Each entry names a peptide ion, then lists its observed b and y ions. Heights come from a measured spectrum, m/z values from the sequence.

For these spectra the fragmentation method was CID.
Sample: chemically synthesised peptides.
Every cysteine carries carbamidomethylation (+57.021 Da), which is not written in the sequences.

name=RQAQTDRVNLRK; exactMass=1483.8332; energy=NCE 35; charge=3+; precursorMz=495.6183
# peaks
147.113,1 (y(1))
178.606,1 (b(3)++)
265.674,1 (y(4)++)
285.167,3 (b(2))
293.159,1 (b(5)++)
303.214,1 (y(2))
315.208,2 (y(5)++)
350.672,1 (b(6)++)
356.204,7 (b(3))
393.259,76 (y(6)++)
416.298,4 (y(3))
428.723,21 (b(7)++)
450.772,2 (y(7)++)
478.257,13 (b(8)++)
484.263,100 (b(4))
501.296,10 (y(8)++)
530.341,6 (y(4))
535.279,22 (b(9)++)
565.325,2 (y(9)++)
585.310,4 (b(5))
591.821,21 (b(10)++)
600.844,37 (y(10)++)
629.409,14 (y(5))
664.873,14 (y(11)++)
669.871,4 (b(11)++)
700.337,63 (b(6))
785.510,1 (y(6))
856.438,2 (b(7))
900.537,1 (y(7))
955.507,1 (b(8))
1001.585,1 (y(8))
1069.550,1 (b(9))
1182.634,1 (b(10))
$$$$

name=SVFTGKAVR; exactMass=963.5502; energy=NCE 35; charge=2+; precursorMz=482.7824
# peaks
175.119,4 (y(1))
187.108,6 (b(2))
237.163,1 (y(4)++)
265.674,2 (y(5)++)
274.187,2 (y(2))
316.198,10 (y(6)++)
334.176,4 (b(3))
345.224,9 (y(3))
346.192,1 (b(7)++)
389.732,100 (y(7)++)
435.224,3 (b(4))
439.266,6 (y(8)++)
492.245,1 (b(5))
530.341,28 (y(5))
620.340,1 (b(6))
631.389,25 (y(6))
691.377,1 (b(7))
778.457,27 (y(7))
790.446,2 (b(8))
877.525,1 (y(8))
$$$$

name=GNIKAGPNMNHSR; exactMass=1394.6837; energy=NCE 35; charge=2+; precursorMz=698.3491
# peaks
262.151,2 (y(2))
271.158,1 (b(6)++)
285.156,7 (b(3))
319.685,1 (b(7)++)
399.210,4 (y(3))
413.251,5 (b(4))
428.198,2 (y(7)++)
442.226,1 (b(9)++)
456.709,4 (y(8)++)
484.288,27 (b(5))
492.227,6 (y(9)++)
499.248,2 (b(10)++)
513.253,8 (y(4))
541.309,10 (b(6))
556.275,28 (y(10)++)
567.777,3 (b(11)++)
611.293,5 (b(12)++)
612.817,24 (y(11)++)
638.362,1 (b(7))
644.293,10 (y(5))
669.838,45 (y(12)++)
752.405,2 (b(8))
758.336,3 (y(6))
855.389,30 (y(7))
883.445,3 (b(9))
912.410,92 (y(8))
983.448,100 (y(9))
997.488,5 (b(10))
1111.542,11 (y(10))
1134.547,7 (b(11))
1221.579,7 (b(12))
1224.627,1 (y(11))
$$$$

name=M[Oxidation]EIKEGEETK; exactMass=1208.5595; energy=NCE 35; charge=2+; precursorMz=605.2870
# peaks
248.160,67 (y(2))
277.085,21 (b(2))
324.157,2 (b(5)++)
346.659,2 (y(6)++)
352.668,11 (b(6)++)
377.203,13 (y(3))
390.169,59 (b(3))
410.706,8 (y(7)++)
417.189,6 (b(7)++)
467.248,57 (y(8)++)
481.710,7 (b(8)++)
506.246,11 (y(4))
518.264,10 (b(4))
531.769,16 (y(9)++)
532.234,16 (b(9)++)
563.267,67 (y(5))
647.307,15 (b(5))
692.310,67 (y(6))
704.328,6 (b(6))
820.405,100 (y(7))
833.371,29 (b(7))
933.489,81 (y(8))
962.414,100 (b(8))
1062.531,24 (y(9))
1063.461,44 (b(9))
$$$$

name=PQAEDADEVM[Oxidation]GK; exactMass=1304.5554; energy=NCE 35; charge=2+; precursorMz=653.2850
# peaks
204.134,2 (y(2))
226.119,33 (b(2))
297.156,14 (b(3))
351.170,12 (y(3))
426.198,15 (b(4))
450.238,13 (y(4))
505.211,1 (y(9)++)
540.729,1 (y(10)++)
541.225,30 (b(5))
579.281,22 (y(5))
604.759,8 (y(11)++)
612.262,15 (b(6))
694.308,16 (y(6))
727.289,20 (b(7))
765.345,39 (y(7))
856.332,6 (b(8))
880.372,33 (y(8))
955.400,7 (b(9))
1009.414,28 (y(9))
1080.451,100 (y(10))
1102.436,7 (b(10))
1159.457,1 (b(11))
1208.510,3 (y(11))
$$$$

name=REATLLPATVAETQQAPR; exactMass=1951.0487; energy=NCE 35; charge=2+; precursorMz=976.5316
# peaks
272.172,1 (y(2))
286.151,1 (b(2))
343.209,2 (y(3))
357.188,1 (b(3))
458.236,3 (b(4))
471.267,3 (y(4))
477.274,1 (b(9)++)
550.788,1 (y(10)++)
562.327,1 (b(11)++)
571.320,8 (b(5))
599.326,3 (y(5))
677.372,1 (b(13)++)
684.404,42 (b(6))
700.374,56 (y(6))
741.402,2 (b(14)++)
781.457,2 (b(7))
798.441,2 (y(15)++)
805.431,3 (b(15)++)
829.416,8 (y(7))
840.949,1 (b(16)++)
852.494,5 (b(8))
889.476,1 (b(17)++)
900.453,8 (y(8))
953.541,13 (b(9))
999.522,5 (y(9))
1052.610,10 (b(10))
1100.569,8 (y(10))
1123.647,9 (b(11))
1171.607,5 (y(11))
1252.690,41 (b(12))
1268.659,100 (y(12))
1353.737,9 (b(13))
1381.743,16 (y(13))
1481.796,6 (b(14))
1494.828,8 (y(14))
1595.875,4 (y(15))
1609.854,13 (b(15))
1666.912,9 (y(16))
1680.891,14 (b(16))
1777.944,5 (b(17))
1795.955,9 (y(17))
$$$$

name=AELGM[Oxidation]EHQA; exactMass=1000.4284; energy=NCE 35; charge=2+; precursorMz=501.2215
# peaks
201.087,34 (b(2))
218.114,1 (y(2))
242.611,1 (y(4)++)
314.171,11 (b(3))
316.129,1 (y(5)++)
344.640,1 (y(6)++)
355.172,5 (y(3))
371.193,2 (b(4))
392.668,2 (b(7)++)
401.182,100 (y(7)++)
456.698,21 (b(8)++)
465.703,7 (y(8)++)
484.215,10 (y(4))
518.228,4 (b(5))
631.250,6 (y(5))
647.271,2 (b(6))
688.272,50 (y(6))
784.329,4 (b(7))
801.356,67 (y(7))
912.388,1 (b(8))
930.399,1 (y(8))
$$$$

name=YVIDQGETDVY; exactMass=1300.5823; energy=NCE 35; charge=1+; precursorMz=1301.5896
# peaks
376.223,1 (b(3))
396.177,1 (y(3))
491.250,2 (b(4))
497.224,1 (y(4))
619.309,7 (b(5))
626.267,1 (y(5))
676.330,3 (b(6))
683.288,1 (y(6))
805.373,10 (b(7))
811.347,6 (y(7))
906.420,9 (b(8))
926.374,5 (y(8))
1021.447,45 (b(9))
1039.458,7 (y(9))
1120.516,100 (b(10))
1138.526,1 (y(10))
$$$$

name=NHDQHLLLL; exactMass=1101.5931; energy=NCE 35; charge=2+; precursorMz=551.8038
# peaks
245.186,10 (y(2))
252.109,4 (b(2))
316.630,2 (b(5)++)
358.270,2 (y(3))
367.136,3 (b(3))
368.739,1 (y(6)++)
373.172,15 (b(6)++)
426.253,1 (y(7)++)
429.714,48 (b(7)++)
471.354,13 (y(4))
486.257,100 (b(8)++)
494.782,13 (y(8)++)
495.195,21 (b(4))
608.413,1 (y(5))
632.254,3 (b(5))
736.472,2 (y(6))
745.338,6 (b(6))
851.499,4 (y(7))
858.422,14 (b(7))
971.506,5 (b(8))
988.557,1 (y(8))
$$$$

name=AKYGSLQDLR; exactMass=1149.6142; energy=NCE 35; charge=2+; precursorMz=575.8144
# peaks
175.119,3 (y(1))
200.139,12 (b(2))
254.132,1 (b(5)++)
288.203,83 (y(2))
363.203,10 (b(3))
366.206,1 (y(6)++)
394.717,1 (y(7)++)
403.230,4 (y(3))
420.224,2 (b(4))
432.217,1 (b(8)++)
476.248,4 (y(8)++)
488.759,1 (b(9)++)
507.256,1 (b(5))
531.289,6 (y(4))
540.296,9 (y(9)++)
620.340,3 (b(6))
644.373,6 (y(5))
731.405,8 (y(6))
748.399,3 (b(7))
788.426,34 (y(7))
863.426,100 (b(8))
951.489,73 (y(8))
976.510,3 (b(9))
1079.584,1 (y(9))
$$$$

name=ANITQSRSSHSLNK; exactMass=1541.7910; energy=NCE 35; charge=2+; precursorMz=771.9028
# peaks
261.156,22 (y(2))
299.171,4 (b(3))
374.240,13 (y(3))
386.209,4 (b(7)++)
461.272,38 (y(4))
473.241,3 (b(9)++)
528.278,3 (b(5))
572.297,2 (y(10)++)
585.286,33 (b(11)++)
598.331,36 (y(5))
622.821,27 (y(11)++)
641.829,19 (b(12)++)
679.363,28 (y(12)++)
685.363,18 (y(6))
698.850,100 (b(13)++)
736.384,13 (y(13)++)
771.411,2 (b(7))
858.443,16 (b(8))
928.496,14 (y(8))
945.475,34 (b(9))
1015.528,29 (y(9))
1082.534,69 (b(10))
1169.566,33 (b(11))
1244.634,25 (y(11))
1282.650,60 (b(12))
1396.693,5 (b(13))
$$$$